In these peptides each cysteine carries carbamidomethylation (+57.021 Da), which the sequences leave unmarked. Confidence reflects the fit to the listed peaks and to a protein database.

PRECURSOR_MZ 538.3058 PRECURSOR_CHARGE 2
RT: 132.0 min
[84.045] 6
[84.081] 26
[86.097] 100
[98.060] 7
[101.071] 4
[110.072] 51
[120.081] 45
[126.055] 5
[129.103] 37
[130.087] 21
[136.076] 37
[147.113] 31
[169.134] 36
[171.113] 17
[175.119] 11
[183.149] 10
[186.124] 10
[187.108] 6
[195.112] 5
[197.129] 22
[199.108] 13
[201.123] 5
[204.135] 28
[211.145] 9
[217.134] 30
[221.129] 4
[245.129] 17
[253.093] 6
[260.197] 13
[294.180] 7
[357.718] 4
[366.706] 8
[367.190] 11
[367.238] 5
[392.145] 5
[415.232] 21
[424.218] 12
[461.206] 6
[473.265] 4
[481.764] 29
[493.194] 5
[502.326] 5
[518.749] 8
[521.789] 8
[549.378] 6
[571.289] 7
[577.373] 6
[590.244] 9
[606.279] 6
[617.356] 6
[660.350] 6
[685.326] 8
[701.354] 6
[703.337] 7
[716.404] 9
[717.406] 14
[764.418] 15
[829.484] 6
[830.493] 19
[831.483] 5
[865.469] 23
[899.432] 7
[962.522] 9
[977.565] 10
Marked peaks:
- 84.045: immonium E-H2O
- 84.081: immonium K-NH3
- 86.097: immonium L/I
- 120.081: immonium F
- 129.103: y1-H2O
- 130.087: y1-NH3
- 147.113: y1
- 183.149: a2
- 211.145: b2
- 260.197: y2
- 294.180: b3-H2O
- 392.145: internal FDE
- 461.206: internal PTFD
- 481.764: y8^2+
- 493.194: internal TFDE
- 502.326: y4
- 590.244: internal PTFDE
- 617.356: y5
- 685.326: b6-H2O
- 703.337: b6
- 764.418: y6
- 865.469: y7
- 962.522: y8
Shortlist:
1. IPTFDEILK: secure
Elemental formula: C51H82N10O15; Calculated mass: 1074.5961 Da; Error: +0.9 ppm; Intensity explained: 46%; Taxon: Caenorhabditis elegans; Precursor neutral mass: 1074.597 Da

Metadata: The study covers Caenorhabditis elegans and Homo sapiens. The proteins had been digested by trypsin. Note that the data were acquired on Q Exactive HF with HCD fragmentation.